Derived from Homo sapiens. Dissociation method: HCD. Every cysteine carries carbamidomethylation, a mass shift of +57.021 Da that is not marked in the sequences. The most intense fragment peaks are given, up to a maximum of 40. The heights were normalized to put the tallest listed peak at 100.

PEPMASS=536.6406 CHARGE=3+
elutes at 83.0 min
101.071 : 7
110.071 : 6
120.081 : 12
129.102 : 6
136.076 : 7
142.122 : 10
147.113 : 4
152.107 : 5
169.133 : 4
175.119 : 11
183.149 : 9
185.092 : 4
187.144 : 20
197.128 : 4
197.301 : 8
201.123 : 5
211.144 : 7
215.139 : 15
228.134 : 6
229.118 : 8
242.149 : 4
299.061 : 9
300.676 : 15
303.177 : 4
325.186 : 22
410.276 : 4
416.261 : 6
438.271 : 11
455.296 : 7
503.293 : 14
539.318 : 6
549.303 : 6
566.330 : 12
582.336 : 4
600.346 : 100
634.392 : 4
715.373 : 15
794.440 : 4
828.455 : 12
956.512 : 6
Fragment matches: imm(Q) (101.071) | y1 (175.119) | int PL-CO (183.149) | int PS (185.092) | a2 (187.144) | b2-H2O (197.128) | int SI (201.123) | int PL (211.144) | b2 (215.139) | int LN (228.134) | int ID (229.118) | int LQ (242.149) | y5++ (300.676) | y2 (303.177) | int PLN (325.186) | y3 (416.261) | int PLNL (438.271) | y4 (503.293) | b5 (539.318) | int PLNLQ (566.330) | y5-H2O (582.336) | y5 (600.346) | b6-H2O (634.392) | y6 (715.373) | y7 (828.455) | y8 (956.512)
Suggested sequence: LTPLNLQIDPSIQR 99%
Mods: none
Monoisotopic mass: 1606.9043 Da
Mass error: -2.7 ppm
Intensity explained: 78%
Bonds covered: 10 of 13
Precursor neutral mass: 1606.900 Da